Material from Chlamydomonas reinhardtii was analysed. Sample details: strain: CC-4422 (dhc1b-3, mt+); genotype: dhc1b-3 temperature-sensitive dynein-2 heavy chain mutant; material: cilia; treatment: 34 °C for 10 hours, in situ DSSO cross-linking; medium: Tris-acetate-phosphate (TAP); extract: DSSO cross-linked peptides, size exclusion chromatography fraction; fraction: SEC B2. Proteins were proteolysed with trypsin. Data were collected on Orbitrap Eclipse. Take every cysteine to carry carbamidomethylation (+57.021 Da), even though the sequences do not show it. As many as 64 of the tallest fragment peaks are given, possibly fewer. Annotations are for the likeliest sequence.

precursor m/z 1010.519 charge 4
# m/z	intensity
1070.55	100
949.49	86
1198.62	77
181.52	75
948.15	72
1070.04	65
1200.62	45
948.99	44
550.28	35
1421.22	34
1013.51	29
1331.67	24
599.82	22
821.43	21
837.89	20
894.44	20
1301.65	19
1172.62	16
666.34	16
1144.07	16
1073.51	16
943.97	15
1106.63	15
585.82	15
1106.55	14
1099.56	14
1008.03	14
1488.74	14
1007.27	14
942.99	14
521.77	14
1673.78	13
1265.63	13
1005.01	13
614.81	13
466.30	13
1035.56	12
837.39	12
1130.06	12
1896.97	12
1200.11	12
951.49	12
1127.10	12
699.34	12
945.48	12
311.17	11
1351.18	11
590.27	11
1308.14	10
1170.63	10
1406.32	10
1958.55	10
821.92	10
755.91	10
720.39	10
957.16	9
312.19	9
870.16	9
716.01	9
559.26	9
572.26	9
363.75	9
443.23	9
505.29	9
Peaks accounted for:
- y_10, 1035.56
- y_11, 1172.62
- y_12, 1301.65
- y_17, 1896.97
- y_17(2+), 948.99
- y_18(2+), 1013.51
- y_19(2+), 1070.04
- y_21(2+), 1200.11
- y_22(2+), 1265.63
- y_25(2+), 1421.22
- b_9(2+), 521.77
- b_10, 1099.56
- b_10(2+), 550.28
- b_11, 1198.62
- b_11(2+), 599.82
- b_16(2+), 894.44
- a_11, 1170.63
- internal PNV, 311.17
- internal PTL, 312.19
- internal PTLM, 443.23
- internal PTLMM(ox), 590.27
- y_17(2+) M+1, 949.49
- y_19(2+) M+1, 1070.55
Peptide: SLIRPDVNM(ox)GVPTLMM(ox)ILEPNVVWEHTQAFVSAVGR (80%); or SLIRPDVNM(ox)GVPTLM(ox)MILEPNVVWEHTQAFVSAVGR (10%)
Source protein: Uncharacterized protein (CHLRE_05g243801v5, A0A2K3DSB2)
Position in protein: 89-124
Species: Chlamydomonas reinhardtii
Precursor neutral mass: 4038.047 Da